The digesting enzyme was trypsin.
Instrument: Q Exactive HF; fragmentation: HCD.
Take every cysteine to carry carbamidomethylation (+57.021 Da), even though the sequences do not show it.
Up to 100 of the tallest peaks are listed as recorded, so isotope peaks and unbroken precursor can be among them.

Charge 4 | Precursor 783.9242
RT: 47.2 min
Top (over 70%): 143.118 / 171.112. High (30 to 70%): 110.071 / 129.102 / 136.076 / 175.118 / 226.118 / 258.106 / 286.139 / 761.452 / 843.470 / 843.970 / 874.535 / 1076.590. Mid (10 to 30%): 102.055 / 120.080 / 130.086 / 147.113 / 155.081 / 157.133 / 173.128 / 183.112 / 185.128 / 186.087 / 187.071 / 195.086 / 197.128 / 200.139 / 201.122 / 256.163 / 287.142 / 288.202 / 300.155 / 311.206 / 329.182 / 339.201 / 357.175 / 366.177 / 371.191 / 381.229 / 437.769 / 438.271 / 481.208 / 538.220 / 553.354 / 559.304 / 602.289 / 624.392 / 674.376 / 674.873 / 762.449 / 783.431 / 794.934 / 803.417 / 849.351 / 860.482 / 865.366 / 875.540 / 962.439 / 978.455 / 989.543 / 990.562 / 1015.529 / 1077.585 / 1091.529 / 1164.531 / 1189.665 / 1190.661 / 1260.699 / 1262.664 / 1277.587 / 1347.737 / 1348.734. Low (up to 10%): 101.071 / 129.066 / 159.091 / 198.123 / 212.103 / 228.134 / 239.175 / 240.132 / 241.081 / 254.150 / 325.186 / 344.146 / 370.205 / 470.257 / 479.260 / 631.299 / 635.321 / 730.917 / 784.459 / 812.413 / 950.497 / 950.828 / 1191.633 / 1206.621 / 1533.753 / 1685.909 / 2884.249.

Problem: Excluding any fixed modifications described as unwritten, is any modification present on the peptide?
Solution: The answer is no.

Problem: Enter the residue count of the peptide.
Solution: Length: 31 residues.

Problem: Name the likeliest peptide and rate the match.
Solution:
  VADALANAAGHLDDLPGALSALSDLHAHKLR 90%

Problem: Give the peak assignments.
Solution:
101.071 → internal-AG-CO
110.071 → immonium H
129.066 → internal-AG
143.118 → a2
155.081 → internal-PG
157.133 → internal-AL-CO
171.112 → b2
173.128 → internal-LS-CO
175.118 → y1
183.112 → internal-LS-H2O
185.128 → internal-AL
186.087 → internal-AN
187.071 → internal-AD
195.086 → internal-GH
200.139 → y3-NH3(2+)
201.122 → internal-LS
226.118 → internal-PGA
256.163 → internal-ALA
258.106 → internal-ADA
286.139 → b3
287.142 → b3 13C
288.202 → y2
300.155 → internal-DAL
329.182 → a4
339.201 → internal-LPGA
344.146 → internal-LDD
357.175 → b4
366.177 → internal-HLD
370.205 → internal-ALAN
371.191 → internal-ADAL
381.229 → y6(2+)
437.769 → y7(2+)
438.271 → y7(2+) 13C
470.257 → b5
553.354 → y4
624.392 → y5
674.376 → y12(2+)
674.873 → y12(2+) 13C
730.917 → y13(2+)
761.452 → y6
762.449 → y6 13C
794.934 → y15(2+)
843.470 → y16(2+)
843.970 → y16(2+) 13C
874.535 → y7
875.540 → y7 13C
1076.590 → y9
1077.585 → y9 13C
1189.665 → y10
1190.661 → y10 13C
1260.699 → y11
1347.737 → y12
1348.734 → y12 13C

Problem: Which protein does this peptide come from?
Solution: Alpha globin 1 (Hba-a1, Q91VB8), residues 63 to 93; it is shared, with other genes numbering 5.